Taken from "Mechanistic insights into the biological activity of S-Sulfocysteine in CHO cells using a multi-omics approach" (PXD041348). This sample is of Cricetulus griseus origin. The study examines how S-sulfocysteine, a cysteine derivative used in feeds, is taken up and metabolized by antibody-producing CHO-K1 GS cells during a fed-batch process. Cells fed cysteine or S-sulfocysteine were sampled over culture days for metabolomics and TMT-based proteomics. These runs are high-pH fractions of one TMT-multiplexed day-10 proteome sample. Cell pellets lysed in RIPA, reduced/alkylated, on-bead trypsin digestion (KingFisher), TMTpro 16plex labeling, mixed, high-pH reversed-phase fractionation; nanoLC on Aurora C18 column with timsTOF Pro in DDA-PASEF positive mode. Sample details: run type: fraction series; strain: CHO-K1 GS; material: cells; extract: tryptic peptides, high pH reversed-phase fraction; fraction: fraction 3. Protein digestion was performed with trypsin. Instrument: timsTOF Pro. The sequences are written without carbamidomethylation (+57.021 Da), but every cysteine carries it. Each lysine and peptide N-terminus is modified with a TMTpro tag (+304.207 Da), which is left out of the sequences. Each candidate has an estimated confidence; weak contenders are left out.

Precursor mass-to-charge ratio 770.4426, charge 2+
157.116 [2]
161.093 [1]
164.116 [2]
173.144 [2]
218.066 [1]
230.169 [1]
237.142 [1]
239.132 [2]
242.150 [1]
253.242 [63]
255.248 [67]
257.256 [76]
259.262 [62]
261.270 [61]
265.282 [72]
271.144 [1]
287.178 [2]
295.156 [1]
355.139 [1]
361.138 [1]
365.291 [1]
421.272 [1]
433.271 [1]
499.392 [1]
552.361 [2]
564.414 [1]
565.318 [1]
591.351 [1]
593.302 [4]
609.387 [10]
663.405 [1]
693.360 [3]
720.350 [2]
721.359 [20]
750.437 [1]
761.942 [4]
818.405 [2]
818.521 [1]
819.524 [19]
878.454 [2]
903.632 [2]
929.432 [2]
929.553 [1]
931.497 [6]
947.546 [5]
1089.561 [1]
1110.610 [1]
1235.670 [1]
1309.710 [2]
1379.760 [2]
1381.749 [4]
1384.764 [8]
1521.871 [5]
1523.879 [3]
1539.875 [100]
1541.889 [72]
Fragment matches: [(552.361, "y2"), (609.387, "y3"), (819.524, "y5"), (593.302, "b2"), (721.359, "b3"), (818.405, "b4"), (931.497, "b5"), (1089.561, "b7"), (693.360, "a3"), (1539.875, "p")]
Putative peptide: CQQPIGTK
Reliability: 90%
Modified residues: only the fixed ones
Share of listed intensity explained: 23%
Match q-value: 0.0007
From protein: Four and a half LIM domains 2 (Fhl2, G3H5P2)
Position in protein: 132-139
Protein's organism: Cricetulus griseus
Neutral mass: 1538.871 Da
Order not fixed by the main ion series: C1-Q2